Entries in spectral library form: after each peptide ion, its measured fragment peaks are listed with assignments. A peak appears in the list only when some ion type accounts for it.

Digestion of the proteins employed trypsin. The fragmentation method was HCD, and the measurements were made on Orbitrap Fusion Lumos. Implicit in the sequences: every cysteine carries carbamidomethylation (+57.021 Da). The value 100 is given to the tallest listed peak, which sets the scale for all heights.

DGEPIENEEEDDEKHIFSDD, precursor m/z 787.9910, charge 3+
120.0812 87.5 "Imm-F"
134.0452 20.6 "y1"
145.0612 50.7 "a2"
173.0561 100.0 "b2"
249.0724 38.2 "y2"
274.1039 17.7 "a3"
284.0883 23.9 "b3-H2O"
302.0992 50.1 "b3"
336.1043 27.2 "y3"
340.1874 53.3 "internal-EPI"
373.1364 20.2 "internal-ENE"
454.2311 18.6 "internal-PIEN"
483.1734 32.6 "y4"
583.2739 23.6 "internal-PIENE"
733.3161 43.6 "y6"
925.8677 21.7 "y15++"
990.4578 17.0 "y8"
1030.9353 20.8 "y17++"
1105.4856 18.0 "y9"
1220.5145 22.0 "y10"
Confidence: confident, 99%